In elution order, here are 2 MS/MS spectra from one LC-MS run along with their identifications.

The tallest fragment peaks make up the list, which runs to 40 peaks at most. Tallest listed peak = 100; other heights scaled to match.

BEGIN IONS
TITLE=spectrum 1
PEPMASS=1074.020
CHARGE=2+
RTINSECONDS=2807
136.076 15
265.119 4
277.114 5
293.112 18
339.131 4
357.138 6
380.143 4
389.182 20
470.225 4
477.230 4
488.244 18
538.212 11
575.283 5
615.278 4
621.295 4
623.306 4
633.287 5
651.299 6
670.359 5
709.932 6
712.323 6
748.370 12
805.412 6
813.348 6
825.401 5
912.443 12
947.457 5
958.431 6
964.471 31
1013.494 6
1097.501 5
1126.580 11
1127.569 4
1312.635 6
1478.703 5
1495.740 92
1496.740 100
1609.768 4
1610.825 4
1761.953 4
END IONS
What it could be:
1) YESSALPSGQLTSLSEYASR picked at isotope +1, 0.90
Monoisotopic mass: 2145.0226 Da
Matched intensity: 66%
Measured neutral mass: 2146.025 Da (M+1 peak)
Stretches of unproven order: Y1-E2, S4-A5, P7-Q10, S15-R20
Peak labels: 136.076 is immonium Y, 265.119 is a2, 293.112 is b2, 380.143 is b3, 538.212 is b5, 623.306 is a6, 633.287 is b6-H2O, 651.299 is b6, 712.323 is y6, 748.370 is y14++, 825.401 is y7, 912.443 is y8, 1013.494 is y9, 1126.580 is y10, 1478.703 is y14-NH3, 1495.740 is y14, 1496.740 is y14 isotope

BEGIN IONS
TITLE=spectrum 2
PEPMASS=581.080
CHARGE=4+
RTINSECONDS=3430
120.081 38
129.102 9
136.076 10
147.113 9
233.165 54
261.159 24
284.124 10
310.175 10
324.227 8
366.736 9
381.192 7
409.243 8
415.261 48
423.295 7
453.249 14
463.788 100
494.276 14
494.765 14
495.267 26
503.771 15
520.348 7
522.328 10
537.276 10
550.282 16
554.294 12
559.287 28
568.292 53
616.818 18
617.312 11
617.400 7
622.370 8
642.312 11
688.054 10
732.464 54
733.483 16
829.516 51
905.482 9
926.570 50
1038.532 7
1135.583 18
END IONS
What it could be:
1) LFPPWIKPADTEPPPLLVYK, 0.90
Monoisotopic mass: 2320.2871 Da
Matched intensity: 66%
Measured neutral mass: 2320.291 Da
Stretches of unproven order: L1-F2, P3-E12, P15-L16
Peak labels: 120.081 is immonium F, 129.102 is y1-H2O, 136.076 is immonium Y, 147.113 is y1, 233.165 is a2, 261.159 is b2, 284.124 is int. PAD, 310.175 is y2, 324.227 is int. PLL, 366.736 is y6++, 381.192 is int. PPW, 409.243 is y3, 415.261 is y7++, 423.295 is int. PLLV, 463.788 is y8++, 494.276 is int. PPWI, 520.348 is int. PPLLV, 522.328 is y4, 617.400 is int. PPPLLV, 622.370 is int. PPWIK, 732.464 is y6, 829.516 is y7, 926.570 is y8

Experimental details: Source species: Homo sapiens. Protease used: trypsin. MS2 fragmentation method: HCD.